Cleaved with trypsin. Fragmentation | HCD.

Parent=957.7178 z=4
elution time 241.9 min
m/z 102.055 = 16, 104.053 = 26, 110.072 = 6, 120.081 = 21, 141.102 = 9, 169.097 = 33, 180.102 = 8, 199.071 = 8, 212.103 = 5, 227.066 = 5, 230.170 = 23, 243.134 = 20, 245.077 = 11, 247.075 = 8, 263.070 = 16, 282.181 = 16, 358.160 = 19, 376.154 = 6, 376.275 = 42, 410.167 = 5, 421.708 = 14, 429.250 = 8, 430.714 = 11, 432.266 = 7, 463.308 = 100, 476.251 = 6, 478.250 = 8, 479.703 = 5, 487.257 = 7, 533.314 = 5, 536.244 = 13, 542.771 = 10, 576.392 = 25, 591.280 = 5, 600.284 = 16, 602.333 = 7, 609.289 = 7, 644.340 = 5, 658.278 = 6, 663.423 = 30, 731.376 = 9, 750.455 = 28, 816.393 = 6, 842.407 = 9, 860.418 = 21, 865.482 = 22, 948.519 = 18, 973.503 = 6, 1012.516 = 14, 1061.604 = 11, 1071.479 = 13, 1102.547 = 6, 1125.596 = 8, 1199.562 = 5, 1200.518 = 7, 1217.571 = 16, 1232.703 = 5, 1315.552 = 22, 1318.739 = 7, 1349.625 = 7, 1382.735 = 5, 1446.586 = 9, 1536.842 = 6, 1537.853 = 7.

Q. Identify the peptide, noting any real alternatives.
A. [+229.1629]-TTTS[+79.9663]EELEDMLESGNPAIFASGIIM[+15.9949]DSSISK[+229.1629]
Confidence: fairly high
Alternative assignments: none close

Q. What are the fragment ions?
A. {"463.31": "y2", "376.28": "y1", "169.10": "internal PA", "663.42": "y4", "750.46": "y5", "104.05": "imm M", "576.39": "y3", "230.17": "tag ion", "865.48": "y6", "1315.55": "b9", "120.08": "imm F", "860.42": "b6-98", "243.13": "internal EL", "358.16": "internal LED", "948.52": "y7-64", "1217.57": "b9-98", "282.18": "internal PAI", "102.06": "imm E", "263.07": "internal M[+15.9949]D", "1012.52": "y7", "1071.48": "b7", "245.08": "internal ED", "1061.60": "y8-64", "731.38": "b5-98", "1446.59": "b10", "141.10": "internal PA-28", "1125.60": "y8", "247.08": "internal DM", "429.25": "internal PAIF", "1200.52": "b8", "432.27": "b2", "602.33": "b4-98", "1318.74": "y11-64", "1537.85": "y13-64 iso1", "376.15": "internal IM[+15.9949]D", "1102.55": "b8-98", "973.50": "b7-98", "1536.84": "y13-64", "227.07": "internal ED-18", "212.10": "internal NP", "533.31": "b3", "1382.74": "y11"}

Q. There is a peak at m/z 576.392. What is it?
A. The ion y3 gives the peak at m/z 576.392; it corresponds to the last 3 residues (ISK), charge 1+.

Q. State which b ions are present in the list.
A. b2, b3, b7, b8, b9 and b10.

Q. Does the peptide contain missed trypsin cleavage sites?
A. Missed sites: 0.